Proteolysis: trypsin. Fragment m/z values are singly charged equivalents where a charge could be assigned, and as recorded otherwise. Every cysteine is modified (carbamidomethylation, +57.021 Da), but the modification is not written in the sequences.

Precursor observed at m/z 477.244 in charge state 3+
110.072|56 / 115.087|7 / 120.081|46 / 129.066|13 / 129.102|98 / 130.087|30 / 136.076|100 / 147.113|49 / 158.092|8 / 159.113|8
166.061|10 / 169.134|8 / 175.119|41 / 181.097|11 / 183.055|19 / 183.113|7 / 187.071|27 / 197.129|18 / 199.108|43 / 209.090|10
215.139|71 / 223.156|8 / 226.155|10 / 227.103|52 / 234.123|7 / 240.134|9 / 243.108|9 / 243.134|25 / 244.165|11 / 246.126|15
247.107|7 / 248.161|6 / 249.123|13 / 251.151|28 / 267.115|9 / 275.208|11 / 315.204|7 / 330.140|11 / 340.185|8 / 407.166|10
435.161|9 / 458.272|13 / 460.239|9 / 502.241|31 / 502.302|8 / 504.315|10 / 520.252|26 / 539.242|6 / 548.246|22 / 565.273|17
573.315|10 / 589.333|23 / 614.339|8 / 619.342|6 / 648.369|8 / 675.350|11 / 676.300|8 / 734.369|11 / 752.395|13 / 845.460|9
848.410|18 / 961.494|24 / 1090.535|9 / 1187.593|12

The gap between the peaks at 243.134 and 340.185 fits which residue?
Here the gap is 97.051, a match for proline (P) with its residue mass of 97.053.

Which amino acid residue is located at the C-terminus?
K, lysine.

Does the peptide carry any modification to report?
No, none to report.

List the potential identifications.
- IEPELNDDTQKK (0.99)

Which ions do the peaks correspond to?
129.10,y1-H2O
130.09,y1-NH3
147.11,y1
215.14,a2
243.13,b2
275.21,y2
340.19,b3
504.32,y4
619.34,y5
734.37,y6
848.41,y7
961.49,y8
1090.54,y9
1187.59,y10

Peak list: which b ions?
b2 and b3.

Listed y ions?
y1, y2, y4, y5, y6, y7, y8, y9 and y10.

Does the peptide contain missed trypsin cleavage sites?
1 missed, following K11.